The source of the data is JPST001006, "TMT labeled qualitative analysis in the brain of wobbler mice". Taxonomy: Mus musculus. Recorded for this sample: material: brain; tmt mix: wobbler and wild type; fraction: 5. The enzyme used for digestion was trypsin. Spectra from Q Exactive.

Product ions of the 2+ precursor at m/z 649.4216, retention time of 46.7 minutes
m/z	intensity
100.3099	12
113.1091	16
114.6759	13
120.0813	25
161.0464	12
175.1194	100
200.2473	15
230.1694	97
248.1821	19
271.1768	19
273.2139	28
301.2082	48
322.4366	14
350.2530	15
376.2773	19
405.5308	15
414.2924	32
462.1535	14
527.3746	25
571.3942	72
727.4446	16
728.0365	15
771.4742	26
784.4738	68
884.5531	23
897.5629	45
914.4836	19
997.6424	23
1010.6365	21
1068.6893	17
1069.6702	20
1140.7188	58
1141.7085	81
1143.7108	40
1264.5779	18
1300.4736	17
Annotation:
mz,ion
175.1194,y1+ +R
571.3942,y5+
771.4742,y7+ +AE
884.5531,y8+ +L
997.6424,y9+ +L
301.2082,b1+ +[+229.1629]-A
414.2924,b2+ +L
527.3746,b3+ +L
784.4738,b6+ +AEG
897.5629,b7+ +I
271.1768,y2-NH3+
273.2139,a1+
230.1694,intact tag
Matches:
1. [+229.1629]-ALLAEGIILR - secure, 99%
Mods: a TMT 6/10/11-plex tag on the N-terminus; Chemical formula: C57[13C]4H109N14[15N]O15; Monoisotopic mass: 1296.8332 Da; Matched intensity: 54%; Bonds covered: 7 of 9; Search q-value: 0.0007; From protein: Small ribosomal subunit protein mS23 (Mrps23, Q8VE22); Location: 124-133; Species: Mus musculus; Measured neutral mass: 1296.829 Da; Residues whose order the peaks leave open: A4-E5